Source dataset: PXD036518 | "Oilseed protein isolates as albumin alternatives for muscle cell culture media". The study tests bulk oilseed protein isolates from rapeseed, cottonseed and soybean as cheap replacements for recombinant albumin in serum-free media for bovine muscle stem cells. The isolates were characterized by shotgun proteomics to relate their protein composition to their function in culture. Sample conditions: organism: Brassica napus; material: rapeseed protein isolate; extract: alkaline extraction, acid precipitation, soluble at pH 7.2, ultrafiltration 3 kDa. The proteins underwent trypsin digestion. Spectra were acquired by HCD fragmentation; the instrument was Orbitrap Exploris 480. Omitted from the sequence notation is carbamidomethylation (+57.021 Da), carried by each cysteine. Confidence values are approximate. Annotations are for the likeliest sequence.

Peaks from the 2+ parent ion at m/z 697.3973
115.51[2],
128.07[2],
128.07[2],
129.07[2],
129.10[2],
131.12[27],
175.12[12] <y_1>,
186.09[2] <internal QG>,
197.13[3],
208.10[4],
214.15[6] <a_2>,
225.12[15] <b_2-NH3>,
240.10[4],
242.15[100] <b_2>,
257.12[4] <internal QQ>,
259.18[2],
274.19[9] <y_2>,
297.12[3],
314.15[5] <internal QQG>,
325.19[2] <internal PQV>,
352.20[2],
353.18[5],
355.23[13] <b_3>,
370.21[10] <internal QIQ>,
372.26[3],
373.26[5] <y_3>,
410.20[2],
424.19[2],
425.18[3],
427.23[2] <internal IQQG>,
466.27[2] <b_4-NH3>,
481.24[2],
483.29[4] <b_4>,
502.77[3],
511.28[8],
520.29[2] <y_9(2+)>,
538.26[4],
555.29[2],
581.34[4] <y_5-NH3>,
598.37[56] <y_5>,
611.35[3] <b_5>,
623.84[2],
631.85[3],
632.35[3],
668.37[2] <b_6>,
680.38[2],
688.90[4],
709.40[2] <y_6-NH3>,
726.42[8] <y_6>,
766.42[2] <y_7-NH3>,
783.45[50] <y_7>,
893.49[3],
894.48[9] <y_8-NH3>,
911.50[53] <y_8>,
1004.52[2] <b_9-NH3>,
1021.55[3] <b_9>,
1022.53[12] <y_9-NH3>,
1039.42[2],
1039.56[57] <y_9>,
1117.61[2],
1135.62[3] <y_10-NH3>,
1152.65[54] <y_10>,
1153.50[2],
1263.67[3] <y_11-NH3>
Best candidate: LQIQQGQPQVVR
Match confidence: 99%
Close rivals: none in contention
Theoretical neutral mass: 1392.7837 Da; Mass error: -2.7 ppm; Cleavages seen: 9 of 11; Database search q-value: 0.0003; Species: Brassica napus; Precursor neutral mass: 1392.780 Da; Stretches of unproven order: L1-Q2, P8-Q9